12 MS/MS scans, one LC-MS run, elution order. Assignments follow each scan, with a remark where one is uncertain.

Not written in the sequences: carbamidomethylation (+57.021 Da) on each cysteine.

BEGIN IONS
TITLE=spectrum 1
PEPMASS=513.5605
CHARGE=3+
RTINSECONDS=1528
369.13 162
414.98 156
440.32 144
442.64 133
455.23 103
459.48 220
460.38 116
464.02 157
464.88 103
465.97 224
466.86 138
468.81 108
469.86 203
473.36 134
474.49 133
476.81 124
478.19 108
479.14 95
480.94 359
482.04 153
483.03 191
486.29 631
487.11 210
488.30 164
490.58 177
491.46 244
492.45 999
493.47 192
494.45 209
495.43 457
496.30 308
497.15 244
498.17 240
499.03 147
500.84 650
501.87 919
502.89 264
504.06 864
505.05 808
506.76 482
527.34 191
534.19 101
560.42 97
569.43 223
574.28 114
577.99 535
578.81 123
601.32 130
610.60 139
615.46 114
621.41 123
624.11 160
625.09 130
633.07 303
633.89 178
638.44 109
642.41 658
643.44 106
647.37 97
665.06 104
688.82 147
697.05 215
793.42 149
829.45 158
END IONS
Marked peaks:
m/z 621.41: y5
m/z 793.42: y7 +GD
m/z 465.97: y8^2 +H
m/z 534.19: y9^2 +H
m/z 577.99: y10^2 +S
m/z 642.41: y11^2 +E
m/z 633.07: b11^2
m/z 697.05: b12^2 +Q
Shortlist:
- [Formyl]-NLESHHGDQM[Oxidation]AQK - weak

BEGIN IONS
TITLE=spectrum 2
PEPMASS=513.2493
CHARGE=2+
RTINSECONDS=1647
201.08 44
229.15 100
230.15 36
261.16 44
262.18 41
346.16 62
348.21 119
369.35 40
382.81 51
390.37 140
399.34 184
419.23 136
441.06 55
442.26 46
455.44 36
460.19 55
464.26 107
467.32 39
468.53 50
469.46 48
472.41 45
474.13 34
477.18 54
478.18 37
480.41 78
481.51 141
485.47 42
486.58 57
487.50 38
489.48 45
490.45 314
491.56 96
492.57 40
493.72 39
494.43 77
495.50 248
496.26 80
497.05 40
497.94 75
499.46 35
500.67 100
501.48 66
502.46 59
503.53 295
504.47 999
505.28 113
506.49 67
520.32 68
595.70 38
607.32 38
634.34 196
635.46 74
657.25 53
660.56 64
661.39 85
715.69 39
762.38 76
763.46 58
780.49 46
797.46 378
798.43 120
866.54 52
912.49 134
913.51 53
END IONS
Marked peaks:
m/z 261.16: y2 +NK
m/z 348.21: y3 +S
m/z 419.23: y4 +A
m/z 520.32: y5 +T
m/z 634.34: y6 +N
m/z 797.46: y7 +Y
m/z 399.34: y7^2
m/z 912.49: y8 +S[Formyl]
m/z 229.15: b2 +LS[Formyl]
m/z 607.32: b5 +YNT
m/z 390.37: y7-H2O^2
m/z 661.39: b6-NH3
m/z 504.47: prec-H2O^2
m/z 635.46: y6+i
m/z 798.43: y7+i
m/z 913.51: y8+i
Shortlist:
- LS[Formyl]YNTASNK - moderate
- [Formyl]-LSYNTASNK - very weak
The doubt is over which residue is modified.
Taxon: Homo sapiens

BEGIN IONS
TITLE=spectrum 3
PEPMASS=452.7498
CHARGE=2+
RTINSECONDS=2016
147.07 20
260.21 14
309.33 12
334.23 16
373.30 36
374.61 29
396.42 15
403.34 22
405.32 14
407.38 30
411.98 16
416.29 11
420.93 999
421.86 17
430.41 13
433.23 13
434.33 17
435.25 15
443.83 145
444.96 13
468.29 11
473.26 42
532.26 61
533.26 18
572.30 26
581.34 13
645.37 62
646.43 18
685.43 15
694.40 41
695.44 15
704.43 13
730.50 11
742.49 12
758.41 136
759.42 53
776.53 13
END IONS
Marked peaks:
m/z 147.07: y1 +K
m/z 373.30: y3 +LL
m/z 403.34: b3 +[Formyl]-RAM[Oxidation]
m/z 532.26: b4 +E
m/z 645.37: b5 +L
m/z 758.41: b6 +L
m/z 443.83: prec-H2O^2
m/z 533.26: b4+i
m/z 646.43: b5+i
m/z 759.42: b6+i
Shortlist:
- [Formyl]-RAM[Oxidation]ELLK - moderate

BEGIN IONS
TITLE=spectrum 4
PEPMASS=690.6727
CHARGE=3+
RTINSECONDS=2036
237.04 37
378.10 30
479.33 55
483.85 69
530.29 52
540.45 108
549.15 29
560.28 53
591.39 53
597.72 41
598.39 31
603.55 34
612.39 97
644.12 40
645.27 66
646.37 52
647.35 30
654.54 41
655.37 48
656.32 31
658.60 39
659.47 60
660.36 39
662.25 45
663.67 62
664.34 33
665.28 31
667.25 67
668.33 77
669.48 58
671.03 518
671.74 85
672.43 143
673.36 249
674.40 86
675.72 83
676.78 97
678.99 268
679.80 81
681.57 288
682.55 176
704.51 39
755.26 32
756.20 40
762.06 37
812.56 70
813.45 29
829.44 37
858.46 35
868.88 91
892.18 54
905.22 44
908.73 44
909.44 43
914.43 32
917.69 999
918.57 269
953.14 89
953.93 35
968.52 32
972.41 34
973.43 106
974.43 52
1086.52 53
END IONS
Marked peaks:
m/z 530.29: y5
m/z 645.27: y6 +D
m/z 858.46: y8 +NV
m/z 973.43: y9 +D
m/z 1086.52: y10 +L
m/z 612.39: y11^2 +H
m/z 676.78: y12^2 +Q
m/z 812.56: y15^2 +NSA
m/z 868.88: y16^2 +I
m/z 917.69: y17^2 +P
m/z 953.14: y18^2 +A
m/z 237.04: b2 +[Formyl]-HA
m/z 829.44: b8-H2O
m/z 540.45: b10-H2O^2
m/z 974.43: y9+i
Shortlist:
- [Formyl]-HAPINSAQHLDNVDQTGPK - strong
Matched intensity: 34%; Bond coverage: 11 of 18; Taxon: Homo sapiens

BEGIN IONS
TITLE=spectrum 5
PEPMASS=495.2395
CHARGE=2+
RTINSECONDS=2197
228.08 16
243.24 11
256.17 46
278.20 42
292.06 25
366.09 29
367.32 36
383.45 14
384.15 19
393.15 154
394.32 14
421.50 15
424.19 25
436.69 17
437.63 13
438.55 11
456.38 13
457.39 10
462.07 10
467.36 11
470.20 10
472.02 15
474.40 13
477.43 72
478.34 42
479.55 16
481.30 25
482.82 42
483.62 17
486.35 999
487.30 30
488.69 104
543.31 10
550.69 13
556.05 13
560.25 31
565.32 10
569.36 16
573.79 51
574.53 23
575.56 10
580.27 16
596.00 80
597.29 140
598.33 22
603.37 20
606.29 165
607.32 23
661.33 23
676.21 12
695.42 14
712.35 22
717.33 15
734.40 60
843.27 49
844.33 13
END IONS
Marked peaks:
m/z 278.20: y2 +MK
m/z 393.15: y3 +D
m/z 606.29: y5 +NV
m/z 734.40: y6 +Q
m/z 424.19: y7^2 +L
m/z 256.17: b2 +[Formyl]-NL
m/z 597.29: b5 +QNV
m/z 712.35: b6 +D
m/z 843.27: b7 +M
m/z 366.09: b3-H2O
m/z 367.32: b3-NH3
m/z 481.30: b4-NH3
m/z 486.35: prec-H2O^2
m/z 394.32: y3+i
m/z 598.33: b5+i
m/z 607.32: y5+i
m/z 844.33: b7+i
Shortlist:
- [Formyl]-NLQNVDMK - strong
Matched intensity: 67%; Bond coverage: 6 of 7; Taxon: Homo sapiens

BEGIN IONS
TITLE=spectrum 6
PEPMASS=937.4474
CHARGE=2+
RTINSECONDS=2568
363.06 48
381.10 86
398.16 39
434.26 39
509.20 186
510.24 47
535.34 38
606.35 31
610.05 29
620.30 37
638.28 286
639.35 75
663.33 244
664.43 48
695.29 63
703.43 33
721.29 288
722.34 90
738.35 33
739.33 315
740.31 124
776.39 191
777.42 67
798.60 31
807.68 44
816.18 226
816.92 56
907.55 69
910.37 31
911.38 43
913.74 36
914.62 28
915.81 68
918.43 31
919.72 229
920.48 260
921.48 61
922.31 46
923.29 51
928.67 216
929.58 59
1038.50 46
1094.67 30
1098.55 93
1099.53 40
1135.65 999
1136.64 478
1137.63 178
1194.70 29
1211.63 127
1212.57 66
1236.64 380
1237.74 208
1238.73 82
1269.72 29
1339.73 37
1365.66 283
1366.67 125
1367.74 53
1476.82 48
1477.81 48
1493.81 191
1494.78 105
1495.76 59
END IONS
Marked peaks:
m/z 434.26: y4
m/z 535.34: y5 +T
m/z 606.35: y6 +A
m/z 663.33: y7 +G
m/z 776.39: y8 +L
m/z 1038.50: y10 +VY
m/z 1135.65: y11 +P
m/z 1236.64: y12 +T
m/z 1365.66: y13 +E
m/z 1493.81: y14 +Q
m/z 816.18: y15^2 +H
m/z 381.10: b3 +[Formyl]-SQH
m/z 509.20: b4 +Q
m/z 638.28: b5 +E
m/z 739.33: b6 +T
m/z 1098.55: b9 +PVY
m/z 1211.63: b10 +L
m/z 1339.73: b12 +GA
m/z 1476.82: y14-NH3
m/z 620.30: b5-H2O
m/z 721.29: b6-H2O
m/z 918.43: b8-NH3
m/z 1194.70: b10-NH3
m/z 928.67: prec-H2O^2
m/z 510.24: b4+i
m/z 639.35: b5+i
m/z 664.43: y7+i
m/z 740.31: b6+i
m/z 777.42: y8+i
m/z 1099.53: b9+i
m/z 1136.64: y11+i
m/z 1212.57: b10+i
m/z 1237.74: y12+i
m/z 1366.67: y13+i
m/z 1477.81: y14-NH3+i
m/z 1494.78: y14+i
Shortlist:
- [Formyl]-SQHQETPVYLGATAGMR - moderate
- S[Formyl]QHQETPVYLGATAGMR - very weak
The doubt is over which residue is modified.
Taxon: Homo sapiens

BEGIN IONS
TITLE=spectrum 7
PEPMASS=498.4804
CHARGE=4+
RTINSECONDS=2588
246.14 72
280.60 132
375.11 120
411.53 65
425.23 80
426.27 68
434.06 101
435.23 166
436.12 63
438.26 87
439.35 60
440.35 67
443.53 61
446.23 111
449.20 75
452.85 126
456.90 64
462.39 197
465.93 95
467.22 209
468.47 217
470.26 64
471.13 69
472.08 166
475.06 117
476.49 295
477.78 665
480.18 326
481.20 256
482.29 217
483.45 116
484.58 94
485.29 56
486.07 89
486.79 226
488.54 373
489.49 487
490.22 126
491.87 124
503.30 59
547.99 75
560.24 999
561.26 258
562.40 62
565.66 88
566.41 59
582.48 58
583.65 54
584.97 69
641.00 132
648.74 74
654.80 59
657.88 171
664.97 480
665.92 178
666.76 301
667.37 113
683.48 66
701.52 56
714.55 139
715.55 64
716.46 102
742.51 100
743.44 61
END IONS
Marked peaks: nothing assigned
Shortlist: no reliable match

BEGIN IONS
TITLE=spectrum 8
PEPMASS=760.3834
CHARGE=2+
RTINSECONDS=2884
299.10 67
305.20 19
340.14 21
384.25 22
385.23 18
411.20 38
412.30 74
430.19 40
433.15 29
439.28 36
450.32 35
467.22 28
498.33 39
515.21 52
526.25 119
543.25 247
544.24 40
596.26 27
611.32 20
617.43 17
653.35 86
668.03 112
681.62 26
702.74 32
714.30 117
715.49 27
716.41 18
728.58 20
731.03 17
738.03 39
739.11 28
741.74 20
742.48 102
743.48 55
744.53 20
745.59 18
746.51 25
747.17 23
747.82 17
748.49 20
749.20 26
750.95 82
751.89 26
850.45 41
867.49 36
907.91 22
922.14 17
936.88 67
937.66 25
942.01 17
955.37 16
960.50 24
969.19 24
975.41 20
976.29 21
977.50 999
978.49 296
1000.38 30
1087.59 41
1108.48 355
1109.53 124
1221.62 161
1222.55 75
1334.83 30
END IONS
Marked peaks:
m/z 433.15: y4
m/z 596.26: y5 +Y
m/z 653.35: y6 +G
m/z 977.50: y9 +PNI
m/z 1108.48: y10 +M
m/z 1221.62: y11 +L
m/z 611.32: y11^2
m/z 1334.83: y12 +I
m/z 668.03: y12^2
m/z 299.10: b3 +GQI
m/z 412.30: b4 +L
m/z 543.25: b5 +M
m/z 867.49: b8 +PNI
m/z 1087.59: b10 +GY
m/z 960.50: y9-NH3
m/z 526.25: b5-NH3
m/z 850.45: b8-NH3
m/z 384.25: a4
m/z 544.24: b5+i
m/z 978.49: y9+i
m/z 1109.53: y10+i
m/z 1222.55: y11+i
Shortlist:
- GQILMPNIGYGS[Formyl]NK - strong
Matched intensity: 69%; Bond coverage: 7 of 13; Taxon: Homo sapiens

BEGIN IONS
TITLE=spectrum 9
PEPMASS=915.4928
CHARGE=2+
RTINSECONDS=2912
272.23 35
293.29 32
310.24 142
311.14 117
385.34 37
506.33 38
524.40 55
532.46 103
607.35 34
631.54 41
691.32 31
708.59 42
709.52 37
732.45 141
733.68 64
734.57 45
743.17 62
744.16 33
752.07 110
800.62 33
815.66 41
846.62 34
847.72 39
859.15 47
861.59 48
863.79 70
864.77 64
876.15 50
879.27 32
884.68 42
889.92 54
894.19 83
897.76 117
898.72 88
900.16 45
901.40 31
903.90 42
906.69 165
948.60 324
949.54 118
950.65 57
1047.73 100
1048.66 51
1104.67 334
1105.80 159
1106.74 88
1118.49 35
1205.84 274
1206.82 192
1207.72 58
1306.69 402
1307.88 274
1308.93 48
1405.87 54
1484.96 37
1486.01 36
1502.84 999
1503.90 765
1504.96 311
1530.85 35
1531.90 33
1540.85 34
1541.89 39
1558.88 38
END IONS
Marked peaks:
m/z 272.23: y2 +PR
m/z 385.34: y3 +L
m/z 532.46: y4 +F
m/z 631.54: y5 +V
m/z 732.45: y6 +T
m/z 861.59: y7 +E
m/z 948.60: y8 +S
m/z 1047.73: y9 +V
m/z 1104.67: y10 +G
m/z 1205.84: y11 +T
m/z 1306.69: y12 +T
m/z 1405.87: y13 +V
m/z 1502.84: y14 +P
m/z 752.07: y14^2
m/z 524.40: b5
m/z 1558.88: b15
m/z 1484.96: y14-H2O
m/z 310.24: b3-H2O
m/z 506.33: b5-H2O
m/z 607.35: b6-H2O
m/z 708.59: b7-H2O
m/z 1540.85: b15-H2O
m/z 1541.89: b15-NH3
m/z 1530.85: a15
m/z 906.69: prec-H2O^2
m/z 949.54: y8+i
m/z 1048.66: y9+i
m/z 1105.80: y10+i
m/z 1206.82: y11+i
m/z 1307.88: y12+i
m/z 1503.90: y14+i
Shortlist:
- [Formyl]-NGKPVTTGVSETVFLPR - strong
Matched intensity: 72%; Bond coverage: 13 of 16; Taxon: Homo sapiens

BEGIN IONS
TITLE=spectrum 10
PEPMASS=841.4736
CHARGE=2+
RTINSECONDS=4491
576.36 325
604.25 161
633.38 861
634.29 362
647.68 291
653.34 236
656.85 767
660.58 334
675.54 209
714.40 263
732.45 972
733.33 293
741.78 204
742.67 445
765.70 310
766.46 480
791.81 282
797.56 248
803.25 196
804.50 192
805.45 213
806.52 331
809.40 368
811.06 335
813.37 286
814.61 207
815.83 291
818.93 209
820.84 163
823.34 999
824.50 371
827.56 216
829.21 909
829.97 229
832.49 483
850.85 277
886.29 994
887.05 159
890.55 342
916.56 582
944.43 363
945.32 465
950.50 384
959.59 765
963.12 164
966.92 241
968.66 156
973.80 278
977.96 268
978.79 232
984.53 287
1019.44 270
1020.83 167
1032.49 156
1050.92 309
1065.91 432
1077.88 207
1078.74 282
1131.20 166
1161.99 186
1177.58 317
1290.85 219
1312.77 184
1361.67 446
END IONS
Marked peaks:
m/z 604.25: y6
m/z 675.54: y7 +A
m/z 732.45: y8 +G
m/z 916.56: y10 +AL
m/z 1312.77: y14
m/z 656.85: y14^2
m/z 653.34: b6
m/z 766.46: b7 +L
m/z 950.50: b9 +AL
m/z 1177.58: b12 +GAV
m/z 1290.85: b13 +I
m/z 1361.67: b14 +A
m/z 714.40: y8-H2O or y15^2
m/z 832.49: prec-H2O^2
m/z 733.33: y8+i
Shortlist:
- [Formyl]-ILDPEGLALGAVIASSK - strong
Matched intensity: 27%; Bond coverage: 9 of 16; Taxon: Homo sapiens

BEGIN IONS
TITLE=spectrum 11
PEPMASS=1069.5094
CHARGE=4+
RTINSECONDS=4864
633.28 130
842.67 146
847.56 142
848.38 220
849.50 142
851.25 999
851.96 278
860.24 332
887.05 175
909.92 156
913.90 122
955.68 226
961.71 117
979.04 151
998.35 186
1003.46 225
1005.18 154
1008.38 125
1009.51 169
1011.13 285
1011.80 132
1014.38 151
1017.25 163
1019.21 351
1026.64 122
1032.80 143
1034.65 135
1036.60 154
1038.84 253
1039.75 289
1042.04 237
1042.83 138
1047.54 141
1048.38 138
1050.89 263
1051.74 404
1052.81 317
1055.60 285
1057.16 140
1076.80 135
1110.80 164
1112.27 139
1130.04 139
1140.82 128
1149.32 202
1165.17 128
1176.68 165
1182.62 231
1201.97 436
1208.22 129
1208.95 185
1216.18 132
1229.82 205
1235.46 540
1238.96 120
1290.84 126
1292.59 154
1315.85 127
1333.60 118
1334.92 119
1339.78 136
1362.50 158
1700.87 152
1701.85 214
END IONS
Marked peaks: nothing assigned
Shortlist: no confident match

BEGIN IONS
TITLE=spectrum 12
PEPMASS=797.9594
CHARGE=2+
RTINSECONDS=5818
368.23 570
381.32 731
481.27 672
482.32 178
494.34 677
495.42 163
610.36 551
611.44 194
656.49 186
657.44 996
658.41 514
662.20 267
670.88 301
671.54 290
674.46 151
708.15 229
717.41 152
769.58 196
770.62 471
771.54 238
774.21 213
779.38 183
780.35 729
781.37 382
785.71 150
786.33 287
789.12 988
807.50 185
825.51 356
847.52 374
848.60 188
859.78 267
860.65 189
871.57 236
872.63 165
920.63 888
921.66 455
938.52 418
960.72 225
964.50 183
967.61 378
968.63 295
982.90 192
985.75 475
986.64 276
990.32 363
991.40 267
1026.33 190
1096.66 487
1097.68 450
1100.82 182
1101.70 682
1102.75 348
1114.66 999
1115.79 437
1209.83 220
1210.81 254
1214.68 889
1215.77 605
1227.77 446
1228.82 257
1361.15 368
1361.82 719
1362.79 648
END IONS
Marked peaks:
m/z 381.32: y3 +FSK
m/z 494.34: y4 +L
m/z 657.44: y5 +Y
m/z 770.62: y6 +I
m/z 871.57: y7 +T
m/z 985.75: y8 +N
m/z 1114.66: y9 +E
m/z 1227.77: y10 +L
m/z 670.88: y11^2 +I
m/z 368.23: b3 +[Formyl]-LII
m/z 481.27: b4 +L
m/z 610.36: b5 +E
m/z 825.51: b7 +NT
m/z 938.52: b8 +I
m/z 1101.70: b9 +Y
m/z 1214.68: b10 +L
m/z 1361.82: b11 +F
m/z 807.50: b7-H2O
m/z 920.63: b8-H2O
m/z 789.12: prec-H2O^2
m/z 482.32: b4+i
m/z 495.42: y4+i
m/z 611.44: b5+i
m/z 658.41: y5+i
m/z 771.54: y6+i
m/z 872.63: y7+i
m/z 921.66: b8-H2O+i
m/z 986.64: y8+i
m/z 1102.75: b9+i
m/z 1115.79: y9+i
m/z 1215.77: b10+i
m/z 1228.82: y10+i
m/z 1362.79: b11+i
Shortlist:
- [Formyl]-LIILENTIYLFSK - strong
Matched intensity: 66%; Bond coverage: 10 of 12; Taxon: Homo sapiens

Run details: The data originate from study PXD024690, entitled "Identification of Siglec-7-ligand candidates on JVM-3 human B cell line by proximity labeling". The sample material stems from Homo sapiens. Sample conditions: strain: JVM-3; material: cells; treatment: Siglec-7-Fc bait; extract: streptavidin pull-down of proximity-biotinylated proteins. enzyme=trypsin. Precursors were fragmented using CID; instrument: LTQ Orbitrap Elite. Fragment m/z values are accurate only to about 0.5.